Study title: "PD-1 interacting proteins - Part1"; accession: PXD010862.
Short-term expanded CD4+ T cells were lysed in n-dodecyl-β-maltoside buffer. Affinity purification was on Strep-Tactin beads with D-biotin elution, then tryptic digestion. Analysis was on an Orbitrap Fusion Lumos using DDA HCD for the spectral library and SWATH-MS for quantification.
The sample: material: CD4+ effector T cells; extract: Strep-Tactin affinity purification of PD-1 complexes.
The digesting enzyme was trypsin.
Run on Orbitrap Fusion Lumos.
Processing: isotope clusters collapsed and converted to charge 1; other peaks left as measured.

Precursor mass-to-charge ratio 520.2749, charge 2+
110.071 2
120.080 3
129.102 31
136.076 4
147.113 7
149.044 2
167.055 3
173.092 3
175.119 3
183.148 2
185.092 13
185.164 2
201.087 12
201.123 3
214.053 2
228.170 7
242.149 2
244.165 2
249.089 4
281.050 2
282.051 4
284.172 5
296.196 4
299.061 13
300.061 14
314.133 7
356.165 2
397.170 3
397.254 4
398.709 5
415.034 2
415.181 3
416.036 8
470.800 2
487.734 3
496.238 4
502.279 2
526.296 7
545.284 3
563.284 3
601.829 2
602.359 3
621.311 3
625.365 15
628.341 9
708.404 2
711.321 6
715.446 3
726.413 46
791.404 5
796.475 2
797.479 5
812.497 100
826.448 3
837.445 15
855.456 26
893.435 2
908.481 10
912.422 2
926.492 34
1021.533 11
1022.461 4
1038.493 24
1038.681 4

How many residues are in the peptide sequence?
Residue count: 9.

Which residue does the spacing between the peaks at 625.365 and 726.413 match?
The residue mass of threonine (T) is 101.048, which matches the gap of 101.048.

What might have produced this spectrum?
(+42.01)-AAETVELHK (99%)

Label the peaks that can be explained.
Imm-H 110.07, y1-H2O 129.10, y1 147.11, b2 185.09, y2 284.17, b3 314.13, b4-H2O 397.17, y3 397.25, b4 415.18, b5-H2O 496.24, y4 526.30, y5 625.37, y6-H2O 708.40, y6 726.41, y7-H2O 837.45, y7 855.46, b8 893.44, y8-H2O 908.48, y8 926.49

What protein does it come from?
SAP domain-containing ribonucleoprotein (Sarnp, Q9D1J3), residues 2 to 10.

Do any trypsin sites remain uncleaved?
No, none.